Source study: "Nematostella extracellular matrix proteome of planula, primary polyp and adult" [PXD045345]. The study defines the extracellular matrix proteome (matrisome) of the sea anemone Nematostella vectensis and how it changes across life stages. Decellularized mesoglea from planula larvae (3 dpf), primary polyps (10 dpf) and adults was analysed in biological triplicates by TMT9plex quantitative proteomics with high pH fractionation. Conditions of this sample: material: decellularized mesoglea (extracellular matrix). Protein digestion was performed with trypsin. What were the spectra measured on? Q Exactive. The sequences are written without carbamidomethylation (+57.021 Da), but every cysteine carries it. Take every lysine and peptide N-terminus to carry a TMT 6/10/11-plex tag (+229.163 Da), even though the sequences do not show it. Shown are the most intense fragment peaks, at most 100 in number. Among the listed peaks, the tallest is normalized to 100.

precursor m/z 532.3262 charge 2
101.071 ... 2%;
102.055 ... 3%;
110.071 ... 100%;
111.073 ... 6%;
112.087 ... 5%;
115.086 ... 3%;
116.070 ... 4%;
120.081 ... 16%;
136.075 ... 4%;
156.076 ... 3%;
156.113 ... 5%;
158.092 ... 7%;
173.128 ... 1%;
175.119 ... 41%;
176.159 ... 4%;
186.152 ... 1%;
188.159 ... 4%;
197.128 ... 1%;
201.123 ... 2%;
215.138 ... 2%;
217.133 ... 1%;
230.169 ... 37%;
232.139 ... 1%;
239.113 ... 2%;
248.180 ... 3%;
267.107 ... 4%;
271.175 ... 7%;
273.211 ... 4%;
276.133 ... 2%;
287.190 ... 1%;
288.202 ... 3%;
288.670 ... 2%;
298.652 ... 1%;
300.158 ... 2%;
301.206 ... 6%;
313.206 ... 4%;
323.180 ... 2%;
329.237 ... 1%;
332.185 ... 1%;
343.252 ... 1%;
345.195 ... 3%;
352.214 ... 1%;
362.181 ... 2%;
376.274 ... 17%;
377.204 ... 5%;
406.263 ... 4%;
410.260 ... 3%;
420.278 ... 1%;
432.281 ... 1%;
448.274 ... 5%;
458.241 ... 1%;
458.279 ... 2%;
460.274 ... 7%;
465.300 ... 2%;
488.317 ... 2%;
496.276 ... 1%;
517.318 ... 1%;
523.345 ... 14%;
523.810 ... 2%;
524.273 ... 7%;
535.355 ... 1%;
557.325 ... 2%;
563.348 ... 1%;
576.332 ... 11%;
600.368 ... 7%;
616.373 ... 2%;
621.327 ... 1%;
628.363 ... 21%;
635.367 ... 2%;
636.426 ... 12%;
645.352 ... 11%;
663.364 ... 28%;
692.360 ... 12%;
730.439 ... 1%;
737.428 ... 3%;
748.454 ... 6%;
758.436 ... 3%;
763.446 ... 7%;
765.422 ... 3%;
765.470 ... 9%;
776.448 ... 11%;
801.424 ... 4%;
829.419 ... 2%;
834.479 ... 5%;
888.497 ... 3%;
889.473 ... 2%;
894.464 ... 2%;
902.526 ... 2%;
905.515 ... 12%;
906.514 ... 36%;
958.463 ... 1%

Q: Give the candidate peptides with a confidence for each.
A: AFQSILR
Reliability: 99%

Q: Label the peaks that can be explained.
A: 101.071 = immonium Q; 112.087 = immonium R-NH3; 120.081 = immonium F; 158.092 = y1-NH3; 175.119 = y1; 230.169 = tag ion; 271.175 = y2-NH3; 273.211 = a1; 288.202 = y2; 301.206 = b1; 420.278 = a2; 448.274 = b2; 488.317 = y4; 523.810 = precursor-NH3++; 576.332 = b3; 616.373 = y5; 635.367 = a4; 645.352 = b4-H2O; 663.364 = b4; 748.454 = a5; 758.436 = b5-H2O; 763.446 = y6; 776.448 = b5

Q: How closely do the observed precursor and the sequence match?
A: We calculate m/z 532.3267, so the error is -1.0 ppm.